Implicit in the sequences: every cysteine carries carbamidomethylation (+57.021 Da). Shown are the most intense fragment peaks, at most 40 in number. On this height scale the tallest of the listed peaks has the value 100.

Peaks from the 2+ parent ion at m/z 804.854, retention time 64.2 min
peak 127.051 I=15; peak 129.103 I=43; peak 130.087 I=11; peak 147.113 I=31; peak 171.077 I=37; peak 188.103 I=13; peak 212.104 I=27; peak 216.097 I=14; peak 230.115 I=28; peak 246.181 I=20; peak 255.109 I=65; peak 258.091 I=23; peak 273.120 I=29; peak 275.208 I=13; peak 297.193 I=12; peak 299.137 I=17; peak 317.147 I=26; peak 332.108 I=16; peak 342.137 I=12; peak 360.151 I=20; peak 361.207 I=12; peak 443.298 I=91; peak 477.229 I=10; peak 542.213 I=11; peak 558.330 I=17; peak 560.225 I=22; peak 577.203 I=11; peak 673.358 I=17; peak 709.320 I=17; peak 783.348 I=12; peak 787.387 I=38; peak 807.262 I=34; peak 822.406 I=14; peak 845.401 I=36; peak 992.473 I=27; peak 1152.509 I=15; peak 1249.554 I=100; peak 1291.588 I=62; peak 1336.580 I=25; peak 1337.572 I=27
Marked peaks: y1 +K = 147.113 | y2 +K = 275.208 | y4 +PA = 443.298 | y5 +D = 558.330 | y6 +D = 673.358 | y8 +GD = 845.401 | y9 +F = 992.473 | y10 +C = 1152.509 | y11 +P = 1249.554 | y12 +S = 1336.580 | b2 +(carb)-TQ = 273.120 | b3 +S = 360.151 | y1-H2O = 129.103 | y1-NH3 = 130.087 | b2-H2O = 255.109 | b3-H2O = 342.137 | internal QS-CO = 188.103 | internal QS = 216.097 | internal PC = 258.091 | internal PAK = 297.193 | y12+i = 1337.572
Matches: {"(carb)-TQSPCFGDDDPAKK": "99%"}
Calculated mass: 1607.6886 Da
Matched intensity: 60%
Backbone bonds with an ion: 10 of 13
Neutral mass: 1607.693 Da
Stretches of unproven order: T1-Q2, G7-D8, P11-A12

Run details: Sample species: Homo sapiens. Sample conditions: strain: HEK293T; material: cells; method: Q Exactive, data-dependent MS/MS. Protein cleavage by trypsin. Acquired with HCD fragmentation.